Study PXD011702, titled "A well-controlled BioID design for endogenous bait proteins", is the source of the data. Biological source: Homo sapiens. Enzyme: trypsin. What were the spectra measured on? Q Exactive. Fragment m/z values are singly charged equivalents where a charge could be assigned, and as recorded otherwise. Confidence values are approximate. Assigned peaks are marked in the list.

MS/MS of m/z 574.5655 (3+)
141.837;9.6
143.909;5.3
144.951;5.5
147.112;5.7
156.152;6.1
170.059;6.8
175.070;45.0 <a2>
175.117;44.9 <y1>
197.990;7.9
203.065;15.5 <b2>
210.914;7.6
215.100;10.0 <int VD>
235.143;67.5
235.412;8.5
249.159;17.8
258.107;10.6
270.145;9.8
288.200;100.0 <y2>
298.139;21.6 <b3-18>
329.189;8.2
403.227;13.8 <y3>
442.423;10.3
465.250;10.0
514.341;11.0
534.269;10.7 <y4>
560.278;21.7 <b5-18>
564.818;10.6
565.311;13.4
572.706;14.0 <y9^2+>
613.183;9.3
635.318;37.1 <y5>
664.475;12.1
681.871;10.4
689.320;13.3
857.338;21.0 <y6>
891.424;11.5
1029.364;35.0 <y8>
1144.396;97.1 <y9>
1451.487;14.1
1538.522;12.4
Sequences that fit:
- DSLYVDGDC[Cysteinyl]TMDIR (confidence 90%)
Modified residues: cysteinylation on C9
Calculated monoisotopic mass: 1720.6743 Da
Precursor error: +0.2 ppm
Explained intensity: 61%
Bonds covered: 9 of 13
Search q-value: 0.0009
Protein's organism: Homo sapiens
Order not fixed by the main ion series: D1-S2, L3-V5, G7-D8